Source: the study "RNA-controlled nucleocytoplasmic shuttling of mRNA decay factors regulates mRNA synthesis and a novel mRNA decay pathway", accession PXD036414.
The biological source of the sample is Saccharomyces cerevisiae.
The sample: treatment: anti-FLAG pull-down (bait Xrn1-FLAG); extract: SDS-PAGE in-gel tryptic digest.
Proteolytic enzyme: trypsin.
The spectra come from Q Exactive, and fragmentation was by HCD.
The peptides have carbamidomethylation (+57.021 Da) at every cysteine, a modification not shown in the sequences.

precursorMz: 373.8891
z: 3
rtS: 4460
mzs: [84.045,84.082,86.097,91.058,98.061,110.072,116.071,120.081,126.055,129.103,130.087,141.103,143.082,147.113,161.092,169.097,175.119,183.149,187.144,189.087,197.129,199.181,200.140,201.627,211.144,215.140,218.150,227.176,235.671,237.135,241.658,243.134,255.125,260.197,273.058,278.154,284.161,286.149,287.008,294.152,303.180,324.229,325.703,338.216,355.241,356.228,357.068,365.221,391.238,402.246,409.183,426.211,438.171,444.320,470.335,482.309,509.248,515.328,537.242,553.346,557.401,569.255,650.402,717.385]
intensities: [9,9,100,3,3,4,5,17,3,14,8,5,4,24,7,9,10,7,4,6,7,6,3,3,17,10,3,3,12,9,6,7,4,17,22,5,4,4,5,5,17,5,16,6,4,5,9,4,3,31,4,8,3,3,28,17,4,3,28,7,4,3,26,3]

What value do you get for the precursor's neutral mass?
It comes to 1118.645 Da, via (m/z − 1.00728) × 3.

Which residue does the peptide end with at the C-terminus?
Lysine, i.e. K.

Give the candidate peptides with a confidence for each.
VHGDQLPLIK, probability 0.99

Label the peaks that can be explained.
y1 = 147.113, y2 = 260.197, y3 2+ = 187.144, y4 = 470.335, y4 2+ = 235.671, b2 = 237.135, b4 = 409.183, b5 = 537.242, y1-H2O = 129.103, y1-NH3 = 130.087, a5 = 509.248, internal-LPL = 324.229, internal-HGDQ = 438.171, Imm-Q-NH3 = 84.045, Imm-K-NH3 = 84.082, Imm-L/I = 86.097, Imm-H = 110.072

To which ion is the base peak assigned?
Identity of m/z 86.097: Imm-L/I - the immonium ion of leucine or isoleucine.

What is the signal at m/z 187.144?
At m/z 187.144 the ion is y3 2+, which denotes the last 3 residues (LIK), charge 2+.

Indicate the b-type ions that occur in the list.
b2, b4 and b5.